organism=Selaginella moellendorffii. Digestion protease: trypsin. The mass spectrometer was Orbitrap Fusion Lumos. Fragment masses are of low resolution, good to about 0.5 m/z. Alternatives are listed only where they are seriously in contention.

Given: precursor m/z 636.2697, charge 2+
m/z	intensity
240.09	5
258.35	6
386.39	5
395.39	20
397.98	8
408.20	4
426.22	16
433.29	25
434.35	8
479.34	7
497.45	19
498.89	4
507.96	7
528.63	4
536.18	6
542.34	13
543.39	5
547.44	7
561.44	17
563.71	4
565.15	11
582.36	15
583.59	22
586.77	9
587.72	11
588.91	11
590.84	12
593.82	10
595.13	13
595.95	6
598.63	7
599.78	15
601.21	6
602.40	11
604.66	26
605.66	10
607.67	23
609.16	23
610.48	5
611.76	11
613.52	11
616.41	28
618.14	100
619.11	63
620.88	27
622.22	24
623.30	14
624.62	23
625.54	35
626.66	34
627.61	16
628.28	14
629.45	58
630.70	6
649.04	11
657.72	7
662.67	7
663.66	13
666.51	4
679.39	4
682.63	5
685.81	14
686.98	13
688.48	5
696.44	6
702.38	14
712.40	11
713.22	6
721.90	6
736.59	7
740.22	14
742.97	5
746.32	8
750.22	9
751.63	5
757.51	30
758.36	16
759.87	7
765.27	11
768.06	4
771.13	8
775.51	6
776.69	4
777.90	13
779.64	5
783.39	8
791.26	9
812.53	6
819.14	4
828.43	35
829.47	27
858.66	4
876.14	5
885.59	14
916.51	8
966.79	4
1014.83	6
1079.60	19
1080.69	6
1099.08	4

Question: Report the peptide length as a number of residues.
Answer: 11 residues long.

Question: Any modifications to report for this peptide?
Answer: Yes, this peptide has oxidation on M8.

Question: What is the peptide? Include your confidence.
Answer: EQGEAQSM[Oxidation]GYR
Match probability: 0.99

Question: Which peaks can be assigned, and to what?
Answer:
y5	629.45
b6-H2O	625.54
y7	828.43
y6	757.51
y3	395.39
b10-H2O	1079.60
b5-H2O	497.45
b4-H2O	426.22
y6 M+1	758.36
y4	542.34
b7-H2O	712.40
b9-H2O	916.51
b2	258.35
b7-H2O M+1	713.22
y4 M+1	543.39

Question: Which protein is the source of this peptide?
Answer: inorganic diphosphatase (SELMODRAFT_35922, D8QMR6), residues 9 to 19 (other genes whose proteins hold it: 1).

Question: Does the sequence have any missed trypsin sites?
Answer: No missed cleavages.

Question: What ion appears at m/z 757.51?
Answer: Peak m/z 757.51 -> y6: the last 6 residues (QSMGYR), charge 1+.